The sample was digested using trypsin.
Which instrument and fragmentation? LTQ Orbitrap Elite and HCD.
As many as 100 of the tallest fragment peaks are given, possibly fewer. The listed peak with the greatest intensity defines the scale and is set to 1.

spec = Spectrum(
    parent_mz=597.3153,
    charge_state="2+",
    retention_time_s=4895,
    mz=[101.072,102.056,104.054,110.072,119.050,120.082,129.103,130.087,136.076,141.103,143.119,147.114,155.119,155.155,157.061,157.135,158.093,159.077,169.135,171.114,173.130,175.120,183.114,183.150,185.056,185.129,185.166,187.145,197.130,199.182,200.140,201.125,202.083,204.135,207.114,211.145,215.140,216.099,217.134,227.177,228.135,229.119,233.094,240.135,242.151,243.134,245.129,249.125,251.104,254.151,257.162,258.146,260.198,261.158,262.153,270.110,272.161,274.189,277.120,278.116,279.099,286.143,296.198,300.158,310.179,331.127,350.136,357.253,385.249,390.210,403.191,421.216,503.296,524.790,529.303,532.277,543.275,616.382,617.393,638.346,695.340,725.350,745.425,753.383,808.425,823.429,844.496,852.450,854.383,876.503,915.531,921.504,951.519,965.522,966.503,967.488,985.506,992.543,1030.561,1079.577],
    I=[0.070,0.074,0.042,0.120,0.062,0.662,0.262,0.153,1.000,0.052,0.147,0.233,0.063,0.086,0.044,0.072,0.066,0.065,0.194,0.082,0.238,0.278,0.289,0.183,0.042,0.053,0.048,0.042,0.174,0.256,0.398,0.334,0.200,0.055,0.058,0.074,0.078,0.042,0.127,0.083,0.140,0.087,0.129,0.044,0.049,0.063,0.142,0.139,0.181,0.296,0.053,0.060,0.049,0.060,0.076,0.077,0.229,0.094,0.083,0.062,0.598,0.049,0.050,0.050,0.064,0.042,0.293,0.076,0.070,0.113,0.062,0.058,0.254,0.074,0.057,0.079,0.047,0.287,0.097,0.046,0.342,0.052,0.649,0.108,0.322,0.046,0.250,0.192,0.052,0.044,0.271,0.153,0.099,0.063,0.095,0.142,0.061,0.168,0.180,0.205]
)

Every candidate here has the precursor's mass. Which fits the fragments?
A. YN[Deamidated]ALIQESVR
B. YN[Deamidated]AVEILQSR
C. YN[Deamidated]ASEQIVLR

Candidate B: YN[Deamidated]AVEILQSR.

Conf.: firm
Assigned peaks: 101.072 is imm. Q | 102.056 is imm. E | 136.076 is imm. Y | 158.093 is y1-NH3 | 175.120 is y1 | 251.104 is a2 | 262.153 is y2 | 279.099 is b2 | 286.143 is int(N[Deamidated]AV) | 300.158 is int(AVE) | 350.136 is b3 | 390.210 is y3 | 503.296 is y4 | 616.382 is y5 | 745.425 is y6 | 844.496 is y7 | 915.531 is y8 | 1030.561 is y9